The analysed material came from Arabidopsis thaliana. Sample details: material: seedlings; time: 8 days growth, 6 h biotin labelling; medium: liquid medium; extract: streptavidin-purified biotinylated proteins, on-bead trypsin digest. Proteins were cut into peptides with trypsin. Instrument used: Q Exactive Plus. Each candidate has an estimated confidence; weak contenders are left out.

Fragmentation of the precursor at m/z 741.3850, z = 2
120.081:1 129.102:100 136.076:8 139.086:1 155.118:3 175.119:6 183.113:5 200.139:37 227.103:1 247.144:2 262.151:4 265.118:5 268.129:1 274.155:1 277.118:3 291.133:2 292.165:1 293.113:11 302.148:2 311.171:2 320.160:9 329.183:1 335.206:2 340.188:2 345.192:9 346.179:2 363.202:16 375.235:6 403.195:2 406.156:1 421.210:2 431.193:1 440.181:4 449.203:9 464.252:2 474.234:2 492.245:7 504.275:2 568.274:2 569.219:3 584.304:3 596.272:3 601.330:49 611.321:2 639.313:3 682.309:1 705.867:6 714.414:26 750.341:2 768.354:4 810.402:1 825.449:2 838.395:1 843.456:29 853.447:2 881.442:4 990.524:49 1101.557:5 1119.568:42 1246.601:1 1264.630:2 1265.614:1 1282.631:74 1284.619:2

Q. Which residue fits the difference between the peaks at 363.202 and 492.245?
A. gap=129.043; residue=glutamate (E); residue mass=129.043

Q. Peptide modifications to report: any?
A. No modification to report.

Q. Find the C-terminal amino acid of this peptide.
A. Arginine (R)

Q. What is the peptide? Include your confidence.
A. AKYEFELPELSR (prob. 0.99)

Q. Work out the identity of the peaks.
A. F immonium 120.081, Y immonium 136.076, y1 175.119, b2-NH3 183.113, b2 200.139, internal PE 227.103, y2 262.151, internal YE-CO 265.118, internal EF 277.118, internal KY 292.165, internal YE 293.113, a3 335.206, internal ELP 340.188, b3-H2O 345.192, b3-NH3 346.179, b3 363.202, y3 375.235, internal KYE-H2O 403.195, internal KYE 421.210, internal YEF 440.181, a4 464.252, b4-H2O 474.234, b4 492.245, y4 504.275, internal KYEF 568.274, internal YEFE 569.219, y5-NH3 584.304, y5 601.330, a5 611.321, b5 639.313, y11++ 705.867, y6 714.414, b6-H2O 750.341, b6 768.354, y7-H2O 825.449, y7 843.456, a7 853.447, b7 881.442, y8 990.524, y9-H2O 1101.557, y9 1119.568, y10-H2O 1264.630, y10-NH3 1265.614, y10 1282.631